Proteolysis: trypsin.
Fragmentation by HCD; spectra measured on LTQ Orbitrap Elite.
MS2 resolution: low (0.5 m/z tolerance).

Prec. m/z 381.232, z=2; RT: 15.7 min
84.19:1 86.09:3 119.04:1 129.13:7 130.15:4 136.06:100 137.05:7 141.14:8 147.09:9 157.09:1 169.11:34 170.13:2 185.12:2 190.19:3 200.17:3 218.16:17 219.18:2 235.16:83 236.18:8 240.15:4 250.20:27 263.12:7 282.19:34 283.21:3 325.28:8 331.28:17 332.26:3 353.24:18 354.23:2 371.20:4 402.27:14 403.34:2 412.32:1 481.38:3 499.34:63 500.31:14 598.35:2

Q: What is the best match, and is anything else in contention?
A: YVPALAK
Posterior probability: 99%

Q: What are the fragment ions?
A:
147.09  y1 +K
218.16  y2 +A
331.28  y3 +L
402.27  y4 +A
499.34  y5 +P
250.20  y5++
263.12  b2 +YV
129.13  y1-H2O
200.17  y2-H2O
481.38  y5-H2O
235.16  a2
86.09  immonium L/I
403.34  y4 iso1
500.31  y5 iso1

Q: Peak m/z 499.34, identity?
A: The m/z 499.34 peak is y5, meaning the last 5 residues (PALAK), charge 1+.

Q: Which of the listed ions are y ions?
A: y1, y2, y3, y4 and y5.

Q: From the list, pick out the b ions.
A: b2.